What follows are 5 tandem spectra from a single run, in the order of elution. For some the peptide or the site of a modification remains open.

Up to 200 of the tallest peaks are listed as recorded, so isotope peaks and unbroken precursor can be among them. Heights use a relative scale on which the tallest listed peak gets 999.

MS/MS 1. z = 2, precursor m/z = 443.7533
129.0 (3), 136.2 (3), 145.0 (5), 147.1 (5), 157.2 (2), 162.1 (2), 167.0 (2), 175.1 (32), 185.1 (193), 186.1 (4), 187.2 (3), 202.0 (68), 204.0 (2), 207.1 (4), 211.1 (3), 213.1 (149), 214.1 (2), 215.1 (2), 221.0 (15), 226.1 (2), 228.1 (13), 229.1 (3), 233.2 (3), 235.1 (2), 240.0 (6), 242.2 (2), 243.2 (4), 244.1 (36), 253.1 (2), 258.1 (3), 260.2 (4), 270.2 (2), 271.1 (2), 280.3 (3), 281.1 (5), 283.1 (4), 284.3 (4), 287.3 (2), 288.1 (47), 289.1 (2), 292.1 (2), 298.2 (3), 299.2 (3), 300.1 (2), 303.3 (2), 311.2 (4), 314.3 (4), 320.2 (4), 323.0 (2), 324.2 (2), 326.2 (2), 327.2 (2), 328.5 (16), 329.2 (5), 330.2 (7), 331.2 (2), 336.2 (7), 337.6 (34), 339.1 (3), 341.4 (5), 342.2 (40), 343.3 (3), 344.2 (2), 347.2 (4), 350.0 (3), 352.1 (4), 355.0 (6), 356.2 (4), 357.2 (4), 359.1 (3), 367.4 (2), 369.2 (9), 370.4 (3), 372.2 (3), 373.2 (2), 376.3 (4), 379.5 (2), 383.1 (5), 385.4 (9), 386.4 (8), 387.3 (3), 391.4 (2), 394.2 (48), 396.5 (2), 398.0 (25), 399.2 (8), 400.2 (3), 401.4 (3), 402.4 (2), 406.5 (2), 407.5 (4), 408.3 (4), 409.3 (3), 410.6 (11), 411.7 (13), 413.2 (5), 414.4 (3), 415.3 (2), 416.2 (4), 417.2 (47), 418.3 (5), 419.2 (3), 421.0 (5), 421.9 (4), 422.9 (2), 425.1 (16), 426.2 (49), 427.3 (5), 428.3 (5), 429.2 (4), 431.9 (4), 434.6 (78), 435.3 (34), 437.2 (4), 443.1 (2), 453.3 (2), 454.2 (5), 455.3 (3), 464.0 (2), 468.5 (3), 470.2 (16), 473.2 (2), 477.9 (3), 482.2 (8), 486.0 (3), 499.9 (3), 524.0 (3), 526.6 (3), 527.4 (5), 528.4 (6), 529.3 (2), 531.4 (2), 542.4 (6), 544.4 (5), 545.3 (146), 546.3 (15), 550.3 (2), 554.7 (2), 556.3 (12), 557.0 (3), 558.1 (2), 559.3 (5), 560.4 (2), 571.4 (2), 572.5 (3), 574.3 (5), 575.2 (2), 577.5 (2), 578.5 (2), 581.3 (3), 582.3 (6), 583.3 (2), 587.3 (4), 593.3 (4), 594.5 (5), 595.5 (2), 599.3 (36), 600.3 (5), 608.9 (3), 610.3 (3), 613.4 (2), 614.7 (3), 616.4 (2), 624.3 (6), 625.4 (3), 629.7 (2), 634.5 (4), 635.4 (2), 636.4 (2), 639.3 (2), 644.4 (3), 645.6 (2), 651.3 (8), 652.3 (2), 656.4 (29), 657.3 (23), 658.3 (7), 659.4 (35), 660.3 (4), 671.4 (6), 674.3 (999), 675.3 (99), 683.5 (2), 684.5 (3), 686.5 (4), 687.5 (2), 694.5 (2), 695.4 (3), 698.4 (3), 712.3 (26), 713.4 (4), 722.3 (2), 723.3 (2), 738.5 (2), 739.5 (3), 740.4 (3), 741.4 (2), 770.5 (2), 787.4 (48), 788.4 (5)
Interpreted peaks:
| m/z | ion |
|---|---|
| 175.1 | y1 +R |
| 288.1 | y2 +I |
| 417.2 | y3 +E |
| 545.3 | y4 +Q |
| 674.3 | y5 +E |
| 337.6 | y5^2+ |
| 787.4 | y6 +I |
| 394.2 | y6^2+ |
| 213.1 | b2 +VI |
| 342.2 | b3 +E |
| 599.3 | b5 +QE |
| 712.3 | b6 +I |
| 656.4 | y5-H2O |
| 185.1 | a2 |
| 418.3 | y3 iso1 |
| 546.3 | y4 iso1 |
| 600.3 | b5 iso1 |
| 675.3 | y5 iso1 |
| 713.4 | b6 iso1 |
| 788.4 | y6 iso1 |
Candidates, best first:
  VIEQEIR [0.95]
Calculated mass: 885.4920 Da | Bond coverage: 6 of 6

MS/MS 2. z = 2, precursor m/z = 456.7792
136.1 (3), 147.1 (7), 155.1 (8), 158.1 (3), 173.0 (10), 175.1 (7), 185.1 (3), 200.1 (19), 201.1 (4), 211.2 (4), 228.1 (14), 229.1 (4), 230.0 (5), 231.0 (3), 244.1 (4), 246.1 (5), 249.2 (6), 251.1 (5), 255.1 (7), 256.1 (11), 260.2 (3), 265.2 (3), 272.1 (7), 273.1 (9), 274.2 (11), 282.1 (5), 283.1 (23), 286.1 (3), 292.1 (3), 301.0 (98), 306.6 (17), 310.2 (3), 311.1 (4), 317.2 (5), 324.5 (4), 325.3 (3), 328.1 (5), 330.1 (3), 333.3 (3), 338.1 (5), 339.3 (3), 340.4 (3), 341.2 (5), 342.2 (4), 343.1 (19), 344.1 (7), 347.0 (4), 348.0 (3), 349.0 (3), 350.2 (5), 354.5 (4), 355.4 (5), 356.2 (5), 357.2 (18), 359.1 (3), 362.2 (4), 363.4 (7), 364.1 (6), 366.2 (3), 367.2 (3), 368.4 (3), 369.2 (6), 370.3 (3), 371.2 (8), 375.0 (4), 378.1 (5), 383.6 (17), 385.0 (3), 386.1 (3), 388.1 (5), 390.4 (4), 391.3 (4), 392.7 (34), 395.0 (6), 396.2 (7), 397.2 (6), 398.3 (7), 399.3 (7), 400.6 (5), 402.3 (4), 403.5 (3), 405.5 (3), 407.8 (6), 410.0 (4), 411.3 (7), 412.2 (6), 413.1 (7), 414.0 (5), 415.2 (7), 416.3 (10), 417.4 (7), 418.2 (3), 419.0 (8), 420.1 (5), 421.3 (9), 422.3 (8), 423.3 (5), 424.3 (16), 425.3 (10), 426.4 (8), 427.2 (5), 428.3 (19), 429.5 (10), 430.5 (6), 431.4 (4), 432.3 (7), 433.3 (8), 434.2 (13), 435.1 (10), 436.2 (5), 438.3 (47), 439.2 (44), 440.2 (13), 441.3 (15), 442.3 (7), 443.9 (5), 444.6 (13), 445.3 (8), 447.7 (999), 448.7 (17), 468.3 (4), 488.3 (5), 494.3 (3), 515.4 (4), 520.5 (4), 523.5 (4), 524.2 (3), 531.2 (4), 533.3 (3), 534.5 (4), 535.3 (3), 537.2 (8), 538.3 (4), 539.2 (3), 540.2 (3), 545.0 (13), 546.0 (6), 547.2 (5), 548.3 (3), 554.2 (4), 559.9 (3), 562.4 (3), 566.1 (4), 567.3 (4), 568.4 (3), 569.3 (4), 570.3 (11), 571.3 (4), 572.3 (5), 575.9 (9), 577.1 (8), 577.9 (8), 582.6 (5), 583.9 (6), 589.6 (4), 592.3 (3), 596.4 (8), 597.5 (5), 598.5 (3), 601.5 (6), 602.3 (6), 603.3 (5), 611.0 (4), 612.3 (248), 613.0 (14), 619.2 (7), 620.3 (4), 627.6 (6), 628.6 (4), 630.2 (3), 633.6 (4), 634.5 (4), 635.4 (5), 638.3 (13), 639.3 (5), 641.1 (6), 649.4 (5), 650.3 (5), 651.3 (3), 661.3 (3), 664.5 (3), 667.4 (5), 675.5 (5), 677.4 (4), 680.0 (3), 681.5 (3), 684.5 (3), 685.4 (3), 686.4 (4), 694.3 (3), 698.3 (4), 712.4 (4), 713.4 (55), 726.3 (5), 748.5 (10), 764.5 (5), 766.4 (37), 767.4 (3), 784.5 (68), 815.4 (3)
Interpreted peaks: nothing assigned
Candidates, best first: no reliable match

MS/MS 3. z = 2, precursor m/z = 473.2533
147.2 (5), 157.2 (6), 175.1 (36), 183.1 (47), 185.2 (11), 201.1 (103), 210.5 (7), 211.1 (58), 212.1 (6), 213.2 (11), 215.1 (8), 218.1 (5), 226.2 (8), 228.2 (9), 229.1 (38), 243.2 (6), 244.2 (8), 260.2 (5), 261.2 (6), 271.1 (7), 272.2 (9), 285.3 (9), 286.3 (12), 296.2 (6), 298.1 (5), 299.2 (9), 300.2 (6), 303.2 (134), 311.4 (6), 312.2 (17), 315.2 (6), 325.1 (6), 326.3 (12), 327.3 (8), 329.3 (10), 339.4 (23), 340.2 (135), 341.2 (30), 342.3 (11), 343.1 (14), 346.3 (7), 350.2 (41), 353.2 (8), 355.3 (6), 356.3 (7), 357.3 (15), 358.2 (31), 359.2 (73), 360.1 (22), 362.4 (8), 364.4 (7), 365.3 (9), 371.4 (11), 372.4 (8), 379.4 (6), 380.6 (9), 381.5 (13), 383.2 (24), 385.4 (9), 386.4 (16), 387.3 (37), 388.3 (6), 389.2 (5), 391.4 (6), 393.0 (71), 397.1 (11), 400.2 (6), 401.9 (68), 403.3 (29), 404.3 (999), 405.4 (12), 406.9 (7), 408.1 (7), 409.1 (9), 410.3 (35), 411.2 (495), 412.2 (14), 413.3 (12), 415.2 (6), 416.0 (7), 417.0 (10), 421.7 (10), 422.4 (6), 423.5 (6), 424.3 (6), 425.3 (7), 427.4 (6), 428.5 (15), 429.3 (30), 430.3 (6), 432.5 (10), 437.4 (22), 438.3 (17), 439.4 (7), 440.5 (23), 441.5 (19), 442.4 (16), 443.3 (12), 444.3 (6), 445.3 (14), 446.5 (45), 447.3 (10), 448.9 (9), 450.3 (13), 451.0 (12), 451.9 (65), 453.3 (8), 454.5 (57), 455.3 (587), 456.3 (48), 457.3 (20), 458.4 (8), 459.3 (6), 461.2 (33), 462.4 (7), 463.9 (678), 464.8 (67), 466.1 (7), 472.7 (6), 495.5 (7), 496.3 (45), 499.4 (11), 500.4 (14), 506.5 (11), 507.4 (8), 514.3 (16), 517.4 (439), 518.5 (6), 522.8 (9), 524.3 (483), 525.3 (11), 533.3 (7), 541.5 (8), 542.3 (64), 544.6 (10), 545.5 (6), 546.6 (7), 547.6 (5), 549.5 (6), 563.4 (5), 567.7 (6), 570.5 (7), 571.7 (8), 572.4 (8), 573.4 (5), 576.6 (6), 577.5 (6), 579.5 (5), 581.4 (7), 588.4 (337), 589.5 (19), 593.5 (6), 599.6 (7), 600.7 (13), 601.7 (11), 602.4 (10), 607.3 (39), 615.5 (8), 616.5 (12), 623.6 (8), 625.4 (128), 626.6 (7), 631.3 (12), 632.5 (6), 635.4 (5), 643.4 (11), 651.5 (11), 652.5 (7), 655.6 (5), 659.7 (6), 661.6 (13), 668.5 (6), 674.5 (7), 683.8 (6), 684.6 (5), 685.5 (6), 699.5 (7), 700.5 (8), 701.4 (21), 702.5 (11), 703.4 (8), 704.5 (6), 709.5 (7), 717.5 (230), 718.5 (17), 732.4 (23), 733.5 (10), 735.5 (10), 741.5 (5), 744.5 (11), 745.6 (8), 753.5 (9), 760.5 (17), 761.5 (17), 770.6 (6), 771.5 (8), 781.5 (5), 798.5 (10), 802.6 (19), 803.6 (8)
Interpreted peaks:
| m/z | ion |
|---|---|
| 175.1 | y1 +R |
| 303.2 | y2 +Q |
| 404.3 | y3 +T |
| 517.4 | y4 +L |
| 588.4 | y5 +A |
| 717.5 | y6 +E |
| 359.2 | y6^2+ |
| 229.1 | b2 +EV |
| 358.2 | b3 +E |
| 429.3 | b4 +A |
| 542.3 | b5 +L |
| 387.3 | y3-NH3 |
| 211.1 | b2-H2O |
| 340.2 | b3-H2O |
| 411.2 | b4-H2O |
| 524.3 | b5-H2O |
| 625.4 | b6-H2O |
| 201.1 | a2 |
| 463.9 | prec-H2O^2+ |
| 388.3 | y3-NH3 iso1 |
| 405.4 | y3 iso1 |
| 412.2 | b4-H2O iso1 |
| 430.3 | b4 iso1 |
| 518.5 | y4 iso1 |
| 525.3 | b5-H2O iso1 |
| 589.5 | y5 iso1 |
| 718.5 | y6 iso1 |
Candidates, best first:
  EVEALTQR [0.90]
Calculated mass: 944.4927 Da | Bond coverage: 6 of 7

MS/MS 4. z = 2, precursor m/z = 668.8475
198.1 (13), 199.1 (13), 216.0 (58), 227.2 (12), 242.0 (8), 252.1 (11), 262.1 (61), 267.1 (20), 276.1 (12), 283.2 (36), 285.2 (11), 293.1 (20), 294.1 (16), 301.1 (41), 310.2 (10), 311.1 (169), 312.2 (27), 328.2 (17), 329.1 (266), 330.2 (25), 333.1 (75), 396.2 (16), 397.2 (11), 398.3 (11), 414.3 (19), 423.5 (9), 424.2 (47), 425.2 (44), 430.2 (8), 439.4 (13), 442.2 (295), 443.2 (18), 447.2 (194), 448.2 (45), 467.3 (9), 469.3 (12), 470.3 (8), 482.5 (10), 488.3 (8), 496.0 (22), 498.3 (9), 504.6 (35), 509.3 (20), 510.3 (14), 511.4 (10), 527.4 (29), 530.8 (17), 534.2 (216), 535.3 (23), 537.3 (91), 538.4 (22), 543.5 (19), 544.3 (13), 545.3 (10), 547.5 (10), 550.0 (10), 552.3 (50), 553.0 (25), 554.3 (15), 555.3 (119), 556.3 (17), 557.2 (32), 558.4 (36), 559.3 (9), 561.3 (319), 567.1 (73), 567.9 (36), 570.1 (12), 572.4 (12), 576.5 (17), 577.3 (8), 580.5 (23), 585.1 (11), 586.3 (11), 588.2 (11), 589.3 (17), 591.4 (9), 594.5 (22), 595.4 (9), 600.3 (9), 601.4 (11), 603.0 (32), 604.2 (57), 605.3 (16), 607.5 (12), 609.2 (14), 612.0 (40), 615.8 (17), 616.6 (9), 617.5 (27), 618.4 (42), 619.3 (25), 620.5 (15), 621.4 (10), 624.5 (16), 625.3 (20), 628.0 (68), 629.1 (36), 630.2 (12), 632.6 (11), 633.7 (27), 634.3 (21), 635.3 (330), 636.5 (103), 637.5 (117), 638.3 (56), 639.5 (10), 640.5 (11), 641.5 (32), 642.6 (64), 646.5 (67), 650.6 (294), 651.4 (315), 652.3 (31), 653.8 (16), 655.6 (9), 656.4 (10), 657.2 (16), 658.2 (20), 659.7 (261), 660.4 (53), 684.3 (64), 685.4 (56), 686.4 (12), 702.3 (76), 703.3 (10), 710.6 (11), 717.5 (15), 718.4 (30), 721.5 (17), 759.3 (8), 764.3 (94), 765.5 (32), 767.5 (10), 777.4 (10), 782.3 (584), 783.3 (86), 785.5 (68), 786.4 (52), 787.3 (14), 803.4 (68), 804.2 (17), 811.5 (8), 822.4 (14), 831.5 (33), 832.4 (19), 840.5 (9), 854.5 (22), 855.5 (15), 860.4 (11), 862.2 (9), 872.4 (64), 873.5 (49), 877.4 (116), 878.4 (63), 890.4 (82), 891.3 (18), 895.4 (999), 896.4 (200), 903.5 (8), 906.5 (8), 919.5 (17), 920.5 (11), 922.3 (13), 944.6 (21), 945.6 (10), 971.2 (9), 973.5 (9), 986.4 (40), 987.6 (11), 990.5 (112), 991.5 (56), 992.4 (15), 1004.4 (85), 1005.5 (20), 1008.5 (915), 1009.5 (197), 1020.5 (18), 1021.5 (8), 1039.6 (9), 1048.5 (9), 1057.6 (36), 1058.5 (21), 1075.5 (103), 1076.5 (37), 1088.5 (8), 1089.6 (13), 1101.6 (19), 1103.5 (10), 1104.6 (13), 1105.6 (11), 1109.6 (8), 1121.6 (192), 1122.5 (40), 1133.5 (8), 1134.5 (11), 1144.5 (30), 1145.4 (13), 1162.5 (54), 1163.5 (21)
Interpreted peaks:
| m/z | ion |
|---|---|
| 262.1 | y2 +SR |
| 333.1 | y3 +A |
| 447.2 | y4 +N |
| 534.2 | y5 +S |
| 635.3 | y6 +T |
| 782.3 | y7 +M(ox) |
| 895.4 | y8 +I |
| 1008.5 | y9 +I |
| 1121.6 | y10 +I |
| 561.3 | y10^2+ |
| 216.0 | b2 +NT |
| 329.1 | b3 +I |
| 442.2 | b4 +I |
| 555.3 | b5 +I |
| 702.3 | b6 +M(ox) |
| 803.4 | b7 +T |
| 890.4 | b8 +S |
| 1004.4 | b9 +N |
| 1075.5 | b10 +A |
| 1162.5 | b11 +S |
| 764.3 | y7-H2O |
| 877.4 | y8-H2O |
| 990.5 | y9-H2O |
| 311.1 | b3-H2O |
| 424.2 | b4-H2O |
| 537.3 | b5-H2O |
| 684.3 | b6-H2O |
| 785.5 | b7-H2O |
| 872.4 | b8-H2O |
| 986.4 | b9-H2O |
| 1057.6 | b10-H2O |
| 1144.5 | b11-H2O |
| 301.1 | a3 |
| 659.7 | prec-H2O^2+ |
| 443.2 | b4 iso1 |
| 535.3 | y5 iso1 |
| 556.3 | b5 iso1 |
| 703.3 | b6 iso1 |
| 765.5 | y7-H2O iso1 |
| 783.3 | y7 iso1 |
| 804.2 | b7 iso1 |
| 891.3 | b8 iso1 |
| 896.4 | y8 iso1 |
| 987.6 | b9-H2O iso1 |
| 1005.5 | b9 iso1 |
| 1009.5 | y9 iso1 |
| 1076.5 | b10 iso1 |
| 1122.5 | y10 iso1 |
| 1145.4 | b11-H2O iso1 |
| 1163.5 | b11 iso1 |
Candidates, best first:
  NTIIIM(ox)TSNASR [0.99]
Calculated mass: 1335.6816 Da | Bond coverage: 10 of 11

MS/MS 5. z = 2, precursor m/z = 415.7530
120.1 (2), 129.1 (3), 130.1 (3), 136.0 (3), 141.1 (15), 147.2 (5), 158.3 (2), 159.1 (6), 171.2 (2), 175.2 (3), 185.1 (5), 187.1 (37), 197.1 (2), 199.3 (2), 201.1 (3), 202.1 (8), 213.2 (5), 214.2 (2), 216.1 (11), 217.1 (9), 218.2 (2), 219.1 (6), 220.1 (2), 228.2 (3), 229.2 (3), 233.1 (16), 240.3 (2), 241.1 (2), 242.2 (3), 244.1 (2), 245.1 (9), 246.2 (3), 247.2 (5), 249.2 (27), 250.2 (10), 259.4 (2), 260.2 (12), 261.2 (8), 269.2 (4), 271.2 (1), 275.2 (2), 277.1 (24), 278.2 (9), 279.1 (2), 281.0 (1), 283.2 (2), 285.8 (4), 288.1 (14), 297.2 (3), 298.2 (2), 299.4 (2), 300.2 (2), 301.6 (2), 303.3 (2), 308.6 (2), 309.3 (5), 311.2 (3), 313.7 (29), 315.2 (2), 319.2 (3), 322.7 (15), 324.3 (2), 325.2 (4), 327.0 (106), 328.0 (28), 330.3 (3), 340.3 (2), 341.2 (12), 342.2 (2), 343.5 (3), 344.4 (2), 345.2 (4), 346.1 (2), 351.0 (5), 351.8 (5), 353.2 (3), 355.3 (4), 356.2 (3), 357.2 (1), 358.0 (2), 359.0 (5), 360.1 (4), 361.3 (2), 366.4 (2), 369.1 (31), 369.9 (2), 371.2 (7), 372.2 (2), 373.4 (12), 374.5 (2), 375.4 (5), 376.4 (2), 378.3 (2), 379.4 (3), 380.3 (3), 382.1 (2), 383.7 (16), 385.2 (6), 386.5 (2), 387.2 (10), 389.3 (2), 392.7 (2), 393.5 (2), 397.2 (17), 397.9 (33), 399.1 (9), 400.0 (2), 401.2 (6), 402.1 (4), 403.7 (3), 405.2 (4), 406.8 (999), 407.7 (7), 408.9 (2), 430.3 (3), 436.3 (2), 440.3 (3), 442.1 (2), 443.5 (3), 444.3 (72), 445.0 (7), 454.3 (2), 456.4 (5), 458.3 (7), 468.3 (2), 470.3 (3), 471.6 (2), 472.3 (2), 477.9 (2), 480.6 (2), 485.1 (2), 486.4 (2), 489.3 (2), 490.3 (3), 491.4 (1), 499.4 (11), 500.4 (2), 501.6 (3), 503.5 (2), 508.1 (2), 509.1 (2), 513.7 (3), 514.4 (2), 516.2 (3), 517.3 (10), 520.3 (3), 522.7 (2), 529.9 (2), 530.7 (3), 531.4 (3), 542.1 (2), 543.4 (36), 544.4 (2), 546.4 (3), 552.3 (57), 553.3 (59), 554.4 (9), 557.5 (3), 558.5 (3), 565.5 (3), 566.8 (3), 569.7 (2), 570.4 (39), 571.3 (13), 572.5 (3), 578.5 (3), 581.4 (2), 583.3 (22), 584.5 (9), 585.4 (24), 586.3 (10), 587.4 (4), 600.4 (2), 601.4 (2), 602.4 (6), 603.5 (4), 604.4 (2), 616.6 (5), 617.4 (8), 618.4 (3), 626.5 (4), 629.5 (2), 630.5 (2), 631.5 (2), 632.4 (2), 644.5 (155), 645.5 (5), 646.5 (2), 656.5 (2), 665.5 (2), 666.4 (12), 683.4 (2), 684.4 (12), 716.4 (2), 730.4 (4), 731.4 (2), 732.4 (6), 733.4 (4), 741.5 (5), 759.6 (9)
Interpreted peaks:
| m/z | ion |
|---|---|
| 444.3 | y4 |
| 543.4 | y5 +V |
| 644.5 | y6 +T |
| 187.1 | b2 +AD |
| 313.7 | y6-H2O^2+ |
| 369.1 | b4-H2O |
| 553.3 | b6-H2O |
| 406.8 | prec-H2O^2+ |
| 544.4 | y5 iso1 |
| 554.4 | b6-H2O iso1 |
| 645.5 | y6 iso1 |
Candidates, best first:
  ADTVAILK [0.95]
Calculated mass: 829.4909 Da | Bond coverage: 3 of 7

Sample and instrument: The proteins had been digested by trypsin. Precursors were fragmented using CID; instrument: LTQ Orbitrap Velos. Fragment m/z values are accurate only to about 0.5.